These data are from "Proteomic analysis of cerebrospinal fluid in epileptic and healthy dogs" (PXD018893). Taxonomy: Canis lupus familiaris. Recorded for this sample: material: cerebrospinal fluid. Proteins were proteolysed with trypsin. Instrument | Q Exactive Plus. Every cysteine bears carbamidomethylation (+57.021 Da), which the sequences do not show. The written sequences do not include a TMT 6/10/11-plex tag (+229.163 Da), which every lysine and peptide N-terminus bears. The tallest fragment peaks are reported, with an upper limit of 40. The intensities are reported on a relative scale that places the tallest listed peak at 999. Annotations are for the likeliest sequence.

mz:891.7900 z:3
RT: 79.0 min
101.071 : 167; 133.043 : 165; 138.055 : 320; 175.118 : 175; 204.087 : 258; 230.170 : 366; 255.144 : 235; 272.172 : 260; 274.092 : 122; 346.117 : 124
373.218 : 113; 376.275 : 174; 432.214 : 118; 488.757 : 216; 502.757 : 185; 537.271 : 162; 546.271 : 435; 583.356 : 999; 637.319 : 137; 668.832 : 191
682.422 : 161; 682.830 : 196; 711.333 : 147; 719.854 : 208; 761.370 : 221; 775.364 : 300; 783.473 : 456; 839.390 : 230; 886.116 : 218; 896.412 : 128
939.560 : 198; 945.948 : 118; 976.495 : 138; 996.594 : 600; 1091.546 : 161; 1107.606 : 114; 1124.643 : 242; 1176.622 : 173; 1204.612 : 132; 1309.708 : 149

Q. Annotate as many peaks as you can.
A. 101.071 = imm. Q, 133.043 = imm. C(cam), 175.118 = y1, 230.170 = whole tag, 255.144 = y2-NH3, 272.172 = y2, 346.117 = int(CGQ), 373.218 = y3, 502.757 = b6++, 537.271 = b7-H2O++, 546.271 = b7++, 583.356 = y5, 682.422 = y6, 682.830 = b9++, 711.333 = b10++, 775.364 = b11++, 783.473 = y7, 839.390 = b12++, 886.116 = p-NH3+++, 896.412 = b14++, 939.560 = y9, 945.948 = b15++, 996.594 = y10, 1091.546 = b7, 1107.606 = y11-NH3, 1124.643 = y11, 1176.622 = a8, 1204.612 = b8, 1309.708 = y13

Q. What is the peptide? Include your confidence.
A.
  REECSISLCGQQGGVTVPLTPR 99%